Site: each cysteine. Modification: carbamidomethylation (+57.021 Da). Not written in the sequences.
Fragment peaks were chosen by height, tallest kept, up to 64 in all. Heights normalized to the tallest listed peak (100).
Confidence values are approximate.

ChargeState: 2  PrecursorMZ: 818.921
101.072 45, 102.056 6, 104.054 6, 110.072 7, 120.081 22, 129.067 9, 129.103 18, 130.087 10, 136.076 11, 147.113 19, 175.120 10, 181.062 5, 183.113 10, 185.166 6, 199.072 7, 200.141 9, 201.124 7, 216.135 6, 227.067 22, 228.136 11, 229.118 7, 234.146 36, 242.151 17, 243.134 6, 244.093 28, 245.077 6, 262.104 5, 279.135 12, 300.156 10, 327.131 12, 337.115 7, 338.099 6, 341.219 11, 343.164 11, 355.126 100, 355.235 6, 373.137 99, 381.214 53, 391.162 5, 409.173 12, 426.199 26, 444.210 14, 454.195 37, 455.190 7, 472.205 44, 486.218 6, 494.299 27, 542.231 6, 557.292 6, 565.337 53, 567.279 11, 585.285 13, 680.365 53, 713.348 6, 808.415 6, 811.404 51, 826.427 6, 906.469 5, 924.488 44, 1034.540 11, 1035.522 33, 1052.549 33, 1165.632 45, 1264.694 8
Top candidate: EDQVIQLMN(deam)AIFSK (0.99)
Modifications: deamidation on N9
Share of listed intensity explained: 85%
Bond coverage: 12 of 13
Order not shown by the fragments: E1-D2
Explained peaks:
355.126,b3-H2O
373.137,b3
680.365,y6
565.337,y5
381.214,y3
811.404,y7
1165.632,y10
101.072,imm(Q)
472.205,b4
924.488,y8
454.195,b4-H2O
234.146,y2
1052.549,y9
1035.522,y9-NH3
244.093,int DQ
494.299,y4
227.067,b2-H2O
120.081,imm(F)
147.113,y1
129.103,y1-H2O
242.151,int IQ
444.210,a4
585.285,b5
1034.540,y9-H2O
343.164,int DQV
341.219,int QVI
228.136,int QV
567.279,b5-H2O
300.156,int N(deam)AI
130.087,y1-NH3
200.141,int QV-CO
1264.694,y11
826.427,b7
808.415,b7-H2O
245.077,b2
355.235,int IQL
104.054,imm(M)
713.348,b6
102.056,a1
216.135,y2-H2O
557.292,a5
906.469,y8-H2O

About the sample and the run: Derived from Homo sapiens. Experimental condition: method: Q Exactive, LC-MS/MS. Proteolysis was carried out with trypsin. Method used for fragmentation: HCD.